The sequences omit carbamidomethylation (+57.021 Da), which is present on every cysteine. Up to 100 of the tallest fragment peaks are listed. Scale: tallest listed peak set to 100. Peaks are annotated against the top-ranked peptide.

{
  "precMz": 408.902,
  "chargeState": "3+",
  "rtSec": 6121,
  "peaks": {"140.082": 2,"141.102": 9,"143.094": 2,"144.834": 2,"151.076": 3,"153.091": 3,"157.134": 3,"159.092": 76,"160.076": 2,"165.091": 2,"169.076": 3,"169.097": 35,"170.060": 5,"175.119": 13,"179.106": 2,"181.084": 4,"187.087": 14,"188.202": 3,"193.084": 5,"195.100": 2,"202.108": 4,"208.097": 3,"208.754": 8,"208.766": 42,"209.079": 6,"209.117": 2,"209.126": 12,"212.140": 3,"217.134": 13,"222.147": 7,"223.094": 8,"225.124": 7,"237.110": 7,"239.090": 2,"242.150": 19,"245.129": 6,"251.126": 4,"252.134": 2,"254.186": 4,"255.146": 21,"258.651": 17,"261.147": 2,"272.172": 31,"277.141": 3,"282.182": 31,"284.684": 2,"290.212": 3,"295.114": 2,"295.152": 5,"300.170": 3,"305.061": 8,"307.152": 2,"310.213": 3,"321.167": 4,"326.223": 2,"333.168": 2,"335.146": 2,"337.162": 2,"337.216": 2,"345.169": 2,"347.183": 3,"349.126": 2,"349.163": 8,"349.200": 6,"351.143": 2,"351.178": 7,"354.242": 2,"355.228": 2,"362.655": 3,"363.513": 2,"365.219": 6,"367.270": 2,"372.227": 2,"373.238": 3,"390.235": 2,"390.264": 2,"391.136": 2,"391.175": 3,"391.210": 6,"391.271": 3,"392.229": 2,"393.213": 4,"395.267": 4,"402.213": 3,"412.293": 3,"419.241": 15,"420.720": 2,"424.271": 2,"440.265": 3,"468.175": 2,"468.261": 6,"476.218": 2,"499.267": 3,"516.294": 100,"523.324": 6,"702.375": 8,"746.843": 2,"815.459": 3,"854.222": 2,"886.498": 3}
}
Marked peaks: 175.12 (y1), 272.17 (y2), 419.24 (y3), 516.29 (y4), 258.65 (y4(2+)), 702.38 (y5), 815.46 (y6), 886.50 (y7), 242.15 (b2), 523.32 (b5), 255.15 (y2-17), 402.21 (y3-17), 499.27 (y4-17), 225.12 (b2-17), 392.23 (b4-18), 393.21 (b4-17), 141.10 (internal-PA-28), 169.10 (internal-PA), 217.13 (internal-PF-28), 245.13 (internal-PF), 282.18 (internal-PAL), 300.17 (internal-LW), 468.26 (internal-PALW), 159.09 (immonium W)
Assignment: LQPALWPFPR, 0.99
Intensity explained: 59%
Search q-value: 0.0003
From protein: Beta-hexosaminidase subunit beta (Hexb, P20060)
Species: Mus musculus
Neutral mass: 1223.684 Da

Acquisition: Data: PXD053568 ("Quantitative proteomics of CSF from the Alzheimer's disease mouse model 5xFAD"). organism=Mus musculus. Digested with trypsin. MS instrument: Q Exactive HF | fragmentation: HCD.